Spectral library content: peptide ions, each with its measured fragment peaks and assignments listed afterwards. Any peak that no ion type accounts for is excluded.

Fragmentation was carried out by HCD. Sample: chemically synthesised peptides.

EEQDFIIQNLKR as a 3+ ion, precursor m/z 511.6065
(1031.632 3) y8
(884.564 6) y7
(771.483 33) y6
(754.452 2) y6-NH3
(744.319 2) b6-H2O
(702.381 5) y11++
(693.379 4) y11-H2O++
(658.399 41) y5
(649.246 2) b5
(641.372 5) y5-NH3
(637.863 39) y10++
(631.237 8) b5-H2O
(629.352 80) y10-NH3++
(628.860 19) y10-H2O++
(573.834 98) y9++
(564.835 7) y9-H2O++
(530.340 21) y4
(516.321 62) y8++
(513.316 2) y4-NH3
(505.598 3) parent-H2O+++
(484.167 35) b4-H2O
(442.787 83) y7++
(425.578 11) y10+++
(416.297 4) y3
(391.160 6) QDF internal
(386.245 100) y6++
(377.733 2) y6-NH3++
(376.187 8) DFI internal
(369.140 25) b3-H2O
(329.702 20) y5++
(321.189 13) y5-NH3++
(303.214 4) y2
(265.673 5) y4++
(263.102 9) DF internal
(261.158 4) FI internal
(259.092 8) b2
(258.107 6) EQ internal
(244.093 9) QD internal
(242.149 4) IQ internal
(241.081 37) b2-H2O
(240.098 5) EQ-H2O internal
(235.106 6) DF-CO internal
(233.165 7) FI-CO internal
(231.097 18) a2
(227.174 4) II internal
(199.180 5) II-CO internal
(175.120 7) y1
(120.081 6) F immonium
Confidence: 99%